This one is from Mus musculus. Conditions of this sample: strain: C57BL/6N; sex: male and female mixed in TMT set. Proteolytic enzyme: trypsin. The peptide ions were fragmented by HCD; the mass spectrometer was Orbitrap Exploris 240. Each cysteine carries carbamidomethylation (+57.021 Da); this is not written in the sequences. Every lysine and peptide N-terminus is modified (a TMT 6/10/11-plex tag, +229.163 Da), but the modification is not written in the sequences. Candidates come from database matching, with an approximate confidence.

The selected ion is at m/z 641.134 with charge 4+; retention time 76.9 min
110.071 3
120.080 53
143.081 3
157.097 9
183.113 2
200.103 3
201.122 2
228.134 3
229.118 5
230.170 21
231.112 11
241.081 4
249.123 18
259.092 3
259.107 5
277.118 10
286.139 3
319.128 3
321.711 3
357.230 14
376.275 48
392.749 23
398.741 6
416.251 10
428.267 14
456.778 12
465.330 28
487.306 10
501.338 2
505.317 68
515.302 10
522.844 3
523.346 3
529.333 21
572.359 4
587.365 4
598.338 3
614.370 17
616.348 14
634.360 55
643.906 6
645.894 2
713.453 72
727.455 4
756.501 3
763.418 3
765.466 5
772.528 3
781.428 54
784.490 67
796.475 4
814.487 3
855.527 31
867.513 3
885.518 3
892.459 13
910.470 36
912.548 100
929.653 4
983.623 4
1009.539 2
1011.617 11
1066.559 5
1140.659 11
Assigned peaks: {"y(1) +K": 376.275, "y(4) +PKV": 929.653, "y(4)^2": 465.330, "y(5)^2 +D": 522.844, "y(6)^2 +E": 587.365, "y(7)^2 +L": 643.906, "y(10)^2 +GSV": 765.466, "b(3) +ADV": 515.302, "b(4) +V": 614.370, "b(5) +I": 727.455, "b(6) +S": 814.487, "b(7) +A": 885.518, "b(6)-H2O": 796.475, "b(7)-H2O": 867.513, "a(3)": 487.306, "imm. F": 120.080, "whole tag": 230.170, "y(5)^2 isotope": 523.346}
Top candidate: ADVVISAFGSVLEDPKVK - 0.99
Modifications: only the fixed ones
Monoisotopic mass: 2560.5085 Da
Explained intensity: 23%
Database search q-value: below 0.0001
Source protein: Dihydropyrimidine dehydrogenase [NADP(+)] (Dpyd, Q8CHR6)
Taxon: Mus musculus
Measured neutral mass: 2560.507 Da
Probably mixed in: WLLAAAGVEFEEK (3+, m/z 641.03): y(2) 505.317, b(2) 529.333, y(3) 634.360, b(4) 713.453, y(4) 781.428, b(5) 784.490, b(6) 855.527, y(5) 910.470, b(7) 912.548, y(6) 1009.539, b(8) 1011.617, y(7) 1066.559, b(9) 1140.659